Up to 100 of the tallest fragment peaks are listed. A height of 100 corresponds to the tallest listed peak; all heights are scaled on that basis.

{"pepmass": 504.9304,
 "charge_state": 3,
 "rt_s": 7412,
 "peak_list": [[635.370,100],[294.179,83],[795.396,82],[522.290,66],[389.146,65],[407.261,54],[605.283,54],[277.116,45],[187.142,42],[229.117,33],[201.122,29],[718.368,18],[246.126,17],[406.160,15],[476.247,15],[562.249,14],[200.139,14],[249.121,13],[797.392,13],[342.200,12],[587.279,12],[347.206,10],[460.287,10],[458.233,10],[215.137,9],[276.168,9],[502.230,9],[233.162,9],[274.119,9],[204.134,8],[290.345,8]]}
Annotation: 294.179 (y2 +FK), 407.261 (y3 +L), 204.134 (y3++), 522.290 (y4 +D), 635.370 (y5 +L), 795.396 (y6 +C[Carbamidomethyl]), 200.139 (b2 +AK), 347.206 (b3 +F), 476.247 (b4 +E), 605.283 (b5 +E), 718.368 (b6 +L), 276.168 (y2-H2O), 458.233 (b4-H2O), 587.279 (b5-H2O), 201.122 (internal-LD-CO), 229.117 (internal-LD), 246.126 (internal-LC[Carbamidomethyl]-CO), 249.121 (internal-FE-CO), 274.119 (internal-LC[Carbamidomethyl]), 277.116 (internal-FE), 342.200 (internal-LDL), 389.146 (internal-C[Carbamidomethyl]LD), 406.160 (internal-FEE), 502.230 (internal-LC[Carbamidomethyl]LD)
First choice: AKFEELC[Carbamidomethyl]LDLFK (0.99)
PTMs: carbamidomethylation on C7
Elemental formula: C70H109N15O20S
Residues the ladder does not order: A1-K2, F11-K12

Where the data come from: Digestion enzyme: trypsin. The instrument was Q Exactive.